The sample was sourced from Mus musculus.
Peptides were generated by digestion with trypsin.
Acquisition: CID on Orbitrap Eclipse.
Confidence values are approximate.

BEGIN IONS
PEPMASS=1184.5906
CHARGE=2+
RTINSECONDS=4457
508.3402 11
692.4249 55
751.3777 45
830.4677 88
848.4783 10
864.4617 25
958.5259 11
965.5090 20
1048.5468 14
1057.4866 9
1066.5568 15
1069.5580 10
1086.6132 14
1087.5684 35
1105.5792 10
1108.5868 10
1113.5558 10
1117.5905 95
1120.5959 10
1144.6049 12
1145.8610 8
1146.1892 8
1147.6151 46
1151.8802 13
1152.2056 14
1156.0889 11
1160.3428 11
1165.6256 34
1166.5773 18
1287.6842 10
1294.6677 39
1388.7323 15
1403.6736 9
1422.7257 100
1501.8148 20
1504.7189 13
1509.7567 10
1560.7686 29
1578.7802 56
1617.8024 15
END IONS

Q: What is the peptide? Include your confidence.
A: [+304.2071]-TETDITTVEQSS[+79.9663]PSGK[+304.2071]
Certainty: 0.98

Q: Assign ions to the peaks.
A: 508.3402 y2, 692.4249 y4, 751.3777 b4, 848.4783 y6-H3PO4, 864.4617 b5, 965.5090 b6, 1048.5468 b7-H2O, 1057.4866 y7-NH3, 1066.5568 b7, 1105.5792 y8-H3PO4, 1147.6151 b8-H2O, 1165.6256 b8, 1294.6677 b9, 1403.6736 y10, 1422.7257 b10, 1504.7189 y11, 1509.7567 b11, 1578.7802 b12-H3PO4, 1617.8024 y12

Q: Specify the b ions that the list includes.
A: b4, b5, b6, b7, b8, b9, b10 and b11.

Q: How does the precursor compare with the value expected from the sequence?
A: That is an error of -1.6 ppm, since the calculated m/z is 1184.5925.

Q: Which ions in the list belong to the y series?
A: y2, y4, y10, y11 and y12.

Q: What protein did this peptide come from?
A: Biorientation of chromosomes in cell division protein 1-like 1 (Bod1l, E9Q6J5), residues 2830 to 2845.